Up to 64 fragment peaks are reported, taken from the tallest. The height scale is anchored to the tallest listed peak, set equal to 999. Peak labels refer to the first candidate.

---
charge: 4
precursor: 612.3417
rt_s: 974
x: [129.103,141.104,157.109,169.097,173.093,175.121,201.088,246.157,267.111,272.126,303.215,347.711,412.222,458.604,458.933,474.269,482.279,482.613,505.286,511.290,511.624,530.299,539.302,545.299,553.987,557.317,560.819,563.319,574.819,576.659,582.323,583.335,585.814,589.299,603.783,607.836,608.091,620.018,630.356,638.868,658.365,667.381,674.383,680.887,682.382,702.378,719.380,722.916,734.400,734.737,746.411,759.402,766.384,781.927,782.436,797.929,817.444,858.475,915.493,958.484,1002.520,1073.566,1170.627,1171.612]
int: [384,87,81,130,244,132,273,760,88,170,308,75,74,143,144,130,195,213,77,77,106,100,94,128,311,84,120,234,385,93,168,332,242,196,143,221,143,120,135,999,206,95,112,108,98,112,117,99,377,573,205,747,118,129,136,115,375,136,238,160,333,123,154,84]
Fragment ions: {"int PA-CO": 141.10, "y1-H2O": 157.11, "int PA": 169.10, "y1": 175.12, "y2": 246.16, "b7++": 347.71, "int PASGV": 412.22, "b15+++": 458.60, "y4": 474.27, "b16+++": 482.28, "b16+++ 13C": 482.61, "b17+++": 511.29, "b17+++ 13C": 511.62, "b18+++": 530.30, "b12++": 539.30, "b19+++": 563.32, "b13++": 574.82, "b20+++": 582.32, "y12++": 585.81, "y5": 589.30, "precursor-H2O++++": 607.84, "precursor-NH3++++": 608.09, "b21+++": 620.02, "b14-NH3++": 630.36, "b14++": 638.87, "b22+++": 658.37, "y6": 702.38, "b16++": 722.92, "b24+++": 734.40, "b24+++ 13C": 734.74, "y7": 759.40, "y8": 858.48, "y9": 915.49, "y10": 1002.52, "y11": 1073.57, "y12": 1170.63}
Peptide: RPAAAARPSGAAAKPASGVGIDLDAR (99%)
Modifications: none; Elemental formula: C103H176N36O33; Precursor mass error: +7.2 ppm; Explained intensity: 64%; Bonds covered: 14 of 25; Source protein: Chemotaxis protein (C3Y92_12585, A0A4P6HLF4); Protein positions: 645-670; Order not fixed by the main ion series: R1-R7, P8-A12, L23-D24

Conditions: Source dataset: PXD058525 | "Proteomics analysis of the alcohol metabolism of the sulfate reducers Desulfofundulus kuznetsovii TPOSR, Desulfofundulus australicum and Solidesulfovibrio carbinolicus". Mid-exponential cells pelleted, sonicated, reduced (DTT), urea-denatured, acrylamide-alkylated, protein aggregation capture on magnetic beads, on-bead trypsin digestion, C8 cleanup; label-free nLC-MS/MS on Orbitrap Exploris 480. Sample conditions: material: cells; genotype: wild type; treatment: electron donor: methanol; dose: 20 mM; medium: sulfate basal medium with cobalt and vitamin B12; time: mid-exponential phase. The digest was prepared with trypsin. Fragmentation by HCD; spectra measured on Orbitrap Exploris 480.